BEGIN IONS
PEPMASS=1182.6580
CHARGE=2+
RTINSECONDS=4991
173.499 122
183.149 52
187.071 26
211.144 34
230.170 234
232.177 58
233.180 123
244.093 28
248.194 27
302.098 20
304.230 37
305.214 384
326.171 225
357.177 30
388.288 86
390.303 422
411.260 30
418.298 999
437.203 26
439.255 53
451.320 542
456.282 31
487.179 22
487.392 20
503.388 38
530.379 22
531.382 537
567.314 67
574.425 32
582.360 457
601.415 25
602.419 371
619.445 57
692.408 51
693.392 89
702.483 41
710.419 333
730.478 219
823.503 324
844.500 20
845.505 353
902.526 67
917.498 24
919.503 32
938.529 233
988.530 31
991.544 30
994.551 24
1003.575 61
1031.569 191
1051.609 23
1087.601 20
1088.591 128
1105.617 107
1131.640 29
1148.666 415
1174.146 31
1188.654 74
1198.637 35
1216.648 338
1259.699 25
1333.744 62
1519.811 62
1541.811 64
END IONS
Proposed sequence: [TMTpro]-ILAQDGEGQPIDIQMK[TMTpro]
Match probability: 0.99
Alternative assignments: none in contention
Molecular formula: C91[13C]14H176N22[15N]4O32S | Calculated monoisotopic mass: 2363.3016 Da | Cleavages seen: 15 of 15 | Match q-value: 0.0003 | Protein match: Filamin B (Flnb, A0A0G2JXT8) | Protein positions: 682-697
Peak assignments: 183.149 is PI-CO internal | 187.071 is GE internal | 211.144 is PI internal | 244.093 is QD internal | 302.098 is DGE internal | 305.214 is intact tag | 326.171 is PID internal | 357.177 is DIQ internal | 390.303 is a1 | 418.298 is b1 | 439.255 is PIDI internal | 451.320 is y1 | 503.388 is a2 | 531.382 is b2 | 567.314 is PIDIQ internal | 574.425 is a3 | 582.360 is y2 | 602.419 is b3 | 692.408 is y3-H2O | 693.392 is y3-NH3 | 702.483 is a4 | 710.419 is y3 | 730.478 is b4 | 823.503 is y4 | 845.505 is b5 | 902.526 is b6 | 938.529 is y5 | 1003.575 is a7 | 1031.569 is b7 | 1051.609 is y6 | 1088.591 is b8 | 1131.640 is y7-NH3 | 1148.666 is y7 | 1174.146 is prec-NH3^2 | 1188.654 is a9 | 1198.637 is b9-H2O | 1216.648 is b9 | 1259.699 is y8-NH3 | 1333.744 is y9 | 1519.811 is y11 | 1541.811 is b12

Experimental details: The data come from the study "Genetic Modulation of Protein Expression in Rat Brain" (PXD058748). The sample was obtained from Rattus norvegicus. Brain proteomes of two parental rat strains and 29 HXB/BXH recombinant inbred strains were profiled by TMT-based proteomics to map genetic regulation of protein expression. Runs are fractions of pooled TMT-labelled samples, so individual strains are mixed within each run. The sample: material: whole brain. Digestion: trypsin. Fragmentation by HCD; spectra measured on Orbitrap Fusion.